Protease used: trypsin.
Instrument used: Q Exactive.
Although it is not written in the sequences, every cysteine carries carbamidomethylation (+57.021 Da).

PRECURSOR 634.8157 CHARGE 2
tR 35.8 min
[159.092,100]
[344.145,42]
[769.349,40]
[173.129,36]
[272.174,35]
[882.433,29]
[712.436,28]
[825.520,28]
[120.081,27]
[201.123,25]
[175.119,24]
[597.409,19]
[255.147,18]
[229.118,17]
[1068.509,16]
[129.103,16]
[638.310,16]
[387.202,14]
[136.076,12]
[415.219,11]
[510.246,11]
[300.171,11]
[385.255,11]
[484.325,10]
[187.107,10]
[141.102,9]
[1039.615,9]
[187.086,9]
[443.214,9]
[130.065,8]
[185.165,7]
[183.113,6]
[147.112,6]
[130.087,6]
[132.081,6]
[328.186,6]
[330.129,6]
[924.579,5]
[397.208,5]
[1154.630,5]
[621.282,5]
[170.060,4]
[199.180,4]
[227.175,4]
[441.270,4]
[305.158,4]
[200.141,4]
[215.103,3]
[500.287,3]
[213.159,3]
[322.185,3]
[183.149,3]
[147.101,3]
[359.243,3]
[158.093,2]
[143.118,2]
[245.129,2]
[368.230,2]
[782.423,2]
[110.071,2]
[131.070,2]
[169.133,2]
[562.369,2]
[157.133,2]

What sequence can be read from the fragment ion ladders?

Neutral mass 1267.617 Da (precursor m/z 634.8157, 2+).

y series (read from the C-terminus; start 19.018, water plus a proton):
y1 175.119: +156.101 = R
y2 322.185: +147.066 = F
y4 510.246: +188.061 = a gap that fits G + M, or S + T (order open)
y5 638.310: +128.064 = Q
y6 769.349: +131.039 = M
y7 882.433: +113.084 = L/I
y8 1068.509: +186.076 = W
From the last y ion up to MH+: 200.12 = a gap that fits L/I + S, or T + V (order open)

Reading from the N-terminal end, the b series starts at a proton (1.007):
b2 201.123: +200.116 = a gap that fits L/I + S, or T + V (order open)
b3 387.202: +186.079 = W
b4 500.287: +113.085 = L/I

That gives <200.116>WLMQ<188.061>FR; these steps do not settle the rest. I and L are not distinguished.

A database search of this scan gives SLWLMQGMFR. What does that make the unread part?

SL weighs 200.116, for the gap of 200.116.
GM weighs 188.062, for the gap of 188.061.
Whole peptide: calculated 1267.621 Da, measured 1267.617.

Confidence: firm, 99%
What each peak is: 175.119: y1, 322.185: y2, 510.246: y4, 638.310: y5, 769.349: y6, 882.433: y7, 1068.509: y8, 201.123: b2, 387.202: b3, 500.287: b4, 158.093: y1-NH3, 305.158: y2-NH3, 621.282: y5-NH3, 183.113: b2-H2O, 173.129: a2, 300.171: LW internal, 120.081: imm(F), 159.092: imm(W)
Probable second peptide in the scan: LDDVIDLVIPR, 2+, precursor 634.37. Ions: 229.118: b2, 272.174: y2, 344.145: b3, 385.255: y3, 443.214: b4, 484.325: y4, 597.409: y5, 712.436: y6, 825.520: y7, 1039.615: y9